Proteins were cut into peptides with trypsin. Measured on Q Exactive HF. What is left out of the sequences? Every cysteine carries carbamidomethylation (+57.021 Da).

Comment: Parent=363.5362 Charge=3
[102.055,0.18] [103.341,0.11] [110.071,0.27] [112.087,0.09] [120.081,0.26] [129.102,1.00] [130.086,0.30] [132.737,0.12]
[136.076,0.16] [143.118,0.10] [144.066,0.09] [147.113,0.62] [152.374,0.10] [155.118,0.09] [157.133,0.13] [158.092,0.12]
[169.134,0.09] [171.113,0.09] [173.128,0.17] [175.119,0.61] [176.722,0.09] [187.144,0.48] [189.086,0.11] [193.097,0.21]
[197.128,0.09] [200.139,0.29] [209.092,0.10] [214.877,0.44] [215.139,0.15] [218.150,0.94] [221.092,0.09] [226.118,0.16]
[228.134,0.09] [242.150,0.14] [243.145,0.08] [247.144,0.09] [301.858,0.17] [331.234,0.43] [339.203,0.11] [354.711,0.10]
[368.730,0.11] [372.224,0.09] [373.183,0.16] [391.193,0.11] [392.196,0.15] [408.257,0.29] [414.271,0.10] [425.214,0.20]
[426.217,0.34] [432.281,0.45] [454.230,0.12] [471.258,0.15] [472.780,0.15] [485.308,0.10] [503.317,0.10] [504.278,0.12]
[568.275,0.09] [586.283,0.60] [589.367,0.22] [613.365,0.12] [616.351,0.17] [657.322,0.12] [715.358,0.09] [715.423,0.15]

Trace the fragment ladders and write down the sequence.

Precursor m/z 363.5362 at 3+ works out to 1087.587 Da neutral mass.

y series, read from the C-terminus, starting from water plus a proton (19.018):
y1 147.113: +128.095 = K
y2 218.150: +71.037 = A
y3 331.234: +113.084 = L/I
y4 432.281: +101.047 = T
y5 503.317: +71.036 = A
End of the y ladder to MH+: 585.28 = residues not identified by this step

b series (read from the N-terminus; start 1.007, a proton):
b2 243.145: +242.138 = a gap that may be E + L/I, or K + N (this step gives no order)
b4 471.258: +228.113 = a gap that may be D + L/I, or E + V, or M + P (this step gives no order)
b5 586.283: +115.025 = D
b6 657.322: +71.039 = A

That gives [gap 242.138][gap 228.113]DATLAK; these steps do not settle the rest. Mass does not tell L from I, so L stands for either.

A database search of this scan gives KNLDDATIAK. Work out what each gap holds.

242.138 Da is KN, whose residues add up to 242.138.
228.113 Da is LD, whose residues add up to 228.111.
Total: 1087.587 Da calculated, 1087.587 Da from the precursor.

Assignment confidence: 99%
Interpreted peaks: y_1 = 147.113; y_2 = 218.150; y_3 = 331.234; y_4 = 432.281; y_5 = 503.317; b_2 = 243.145; b_4 = 471.258; b_5 = 586.283; b_6 = 657.322; y_1-H2O = 129.102; y_1-NH3 = 130.086; y_2-H2O = 200.139; y_4-H2O = 414.271; y_5-H2O = 485.308; y_7-H2O = 715.358; b_2-NH3 = 226.118; b_3-NH3 = 339.203; b_4-NH3 = 454.230; b_5-H2O = 568.275